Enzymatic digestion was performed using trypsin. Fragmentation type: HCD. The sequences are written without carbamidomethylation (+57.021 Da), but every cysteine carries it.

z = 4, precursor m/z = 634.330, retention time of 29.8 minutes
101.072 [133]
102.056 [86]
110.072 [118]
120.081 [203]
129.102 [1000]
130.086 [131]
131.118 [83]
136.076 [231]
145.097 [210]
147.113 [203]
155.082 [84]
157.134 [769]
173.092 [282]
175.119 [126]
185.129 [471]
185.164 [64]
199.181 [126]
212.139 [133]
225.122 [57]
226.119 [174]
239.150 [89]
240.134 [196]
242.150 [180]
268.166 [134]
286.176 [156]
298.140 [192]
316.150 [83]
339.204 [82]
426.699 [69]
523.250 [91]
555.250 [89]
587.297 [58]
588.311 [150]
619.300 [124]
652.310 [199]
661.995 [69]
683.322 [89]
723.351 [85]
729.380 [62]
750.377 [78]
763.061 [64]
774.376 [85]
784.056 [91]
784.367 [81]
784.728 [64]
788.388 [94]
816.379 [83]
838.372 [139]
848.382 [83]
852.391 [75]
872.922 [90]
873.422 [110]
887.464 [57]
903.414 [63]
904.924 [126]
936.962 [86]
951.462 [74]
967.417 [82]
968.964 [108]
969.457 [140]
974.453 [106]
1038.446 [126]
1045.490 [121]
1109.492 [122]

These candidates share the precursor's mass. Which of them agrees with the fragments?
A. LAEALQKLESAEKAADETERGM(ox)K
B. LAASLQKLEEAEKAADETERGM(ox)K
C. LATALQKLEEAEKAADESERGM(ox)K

C; LATALQKLEEAEKAADESERGM(ox)K.

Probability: 0.90
Assignments: 101.07 [Q immonium]; 102.06 [E immonium]; 129.10 [y1-H2O]; 130.09 [y1-NH3]; 147.11 [y1]; 157.13 [a2]; 185.13 [b2]; 268.17 [b3-H2O]; 286.18 [b3]; 339.20 [b4-H2O]; 426.70 [y7++]; 523.25 [y10-CH4SO++]; 555.25 [y10++]; 587.30 [y11-CH4SO++]; 619.30 [y11++]; 723.35 [y6]; 750.38 [y20+++]; 784.06 [y21+++]; 788.39 [y7-CH4SO]; 816.38 [y15-CH4SO++]; 848.38 [y15++]; 852.39 [y7]; 872.92 [y16-CH4SO++]; 873.42 [y16-CH4SO++ isotope]; 903.41 [y8-CH4SO]; 904.92 [y16++]; 967.42 [y8]; 968.96 [y17++]; 969.46 [y17++ isotope]; 974.45 [y9-CH4SO]; 1038.45 [y9]; 1045.49 [y10-CH4SO]; 1109.49 [y10]